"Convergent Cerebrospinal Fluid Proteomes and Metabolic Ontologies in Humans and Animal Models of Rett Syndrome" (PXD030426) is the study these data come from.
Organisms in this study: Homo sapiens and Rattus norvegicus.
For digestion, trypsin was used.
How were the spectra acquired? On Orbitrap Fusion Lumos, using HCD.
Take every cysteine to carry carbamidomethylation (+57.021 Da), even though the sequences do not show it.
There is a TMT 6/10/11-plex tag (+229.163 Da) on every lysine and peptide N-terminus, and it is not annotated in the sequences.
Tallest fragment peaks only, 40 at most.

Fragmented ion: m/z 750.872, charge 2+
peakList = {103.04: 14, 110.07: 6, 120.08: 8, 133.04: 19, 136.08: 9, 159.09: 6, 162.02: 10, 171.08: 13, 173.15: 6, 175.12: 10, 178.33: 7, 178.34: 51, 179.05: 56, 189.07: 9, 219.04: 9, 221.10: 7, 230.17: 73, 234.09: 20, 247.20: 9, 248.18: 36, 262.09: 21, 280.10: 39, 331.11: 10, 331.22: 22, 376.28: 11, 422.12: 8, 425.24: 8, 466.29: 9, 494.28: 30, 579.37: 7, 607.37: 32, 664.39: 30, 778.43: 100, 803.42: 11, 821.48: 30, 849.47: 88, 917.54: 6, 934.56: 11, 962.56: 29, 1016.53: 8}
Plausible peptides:
- TYLGNALVCTC | 0.99
Mods: only the fixed ones
Calculated mass: 1499.7315 Da
Explained intensity: 69%
Measured neutral mass: 1499.729 Da
Peptide ends: one end was not made by the enzyme
Stretches of unproven order: V8-C9
Annotated peaks: 179.05 y1, 280.10 y2, 331.22 b1, 494.28 b2, 607.37 b3, 664.39 b4, 778.43 b5, 849.47 b6, 962.56 b7, 262.09 y2-H2O, 422.12 y3-H2O, 466.29 a2, 579.37 a3, 821.48 a6, 934.56 a7, 133.04 immonium C(cam), 136.08 immonium Y, 230.17 whole tag